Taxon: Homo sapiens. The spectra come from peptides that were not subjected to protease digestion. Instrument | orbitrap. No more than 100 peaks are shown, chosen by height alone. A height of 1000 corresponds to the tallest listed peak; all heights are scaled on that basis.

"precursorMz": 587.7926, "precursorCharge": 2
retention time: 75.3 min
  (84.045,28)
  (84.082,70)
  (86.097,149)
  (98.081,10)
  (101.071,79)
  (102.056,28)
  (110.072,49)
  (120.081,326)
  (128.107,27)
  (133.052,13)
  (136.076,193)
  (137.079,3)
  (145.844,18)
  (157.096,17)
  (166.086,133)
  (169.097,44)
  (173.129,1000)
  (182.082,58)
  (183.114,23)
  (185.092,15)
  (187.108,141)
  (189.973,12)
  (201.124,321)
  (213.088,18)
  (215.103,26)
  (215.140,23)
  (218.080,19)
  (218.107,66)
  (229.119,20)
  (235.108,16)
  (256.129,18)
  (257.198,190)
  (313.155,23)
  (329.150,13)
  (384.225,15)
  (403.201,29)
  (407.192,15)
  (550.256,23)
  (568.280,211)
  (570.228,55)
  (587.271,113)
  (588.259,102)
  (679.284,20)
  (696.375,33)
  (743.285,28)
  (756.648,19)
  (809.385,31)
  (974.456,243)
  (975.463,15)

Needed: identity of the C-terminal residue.
Phenylalanine, F.

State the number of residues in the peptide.
10 residues in total.

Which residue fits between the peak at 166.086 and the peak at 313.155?
The gap is 147.069, which matches phenylalanine (F), residue mass 147.068.

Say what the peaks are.
y1 +F 166.086; y2 +F 313.155; y5 +PAS 568.280; y6 +K 696.375; y8 +YD 974.456; b2 +TV 201.124; b2-H2O 183.114; a2 173.129; int. PA 169.097; int. SF 235.108; int. PAS 256.129; int. KPAS 384.225; int. PASF 403.201; int. YDK 407.192; immonium K-NH3 84.082; immonium F 120.081; immonium Y 136.076; immonium Y iso1 137.079; y8 iso1 975.463

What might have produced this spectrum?
TVYDKPASFF (high)

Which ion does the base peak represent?
Identity of m/z 173.129: a2 - the first 2 residues (TV), charge 1+, minus CO.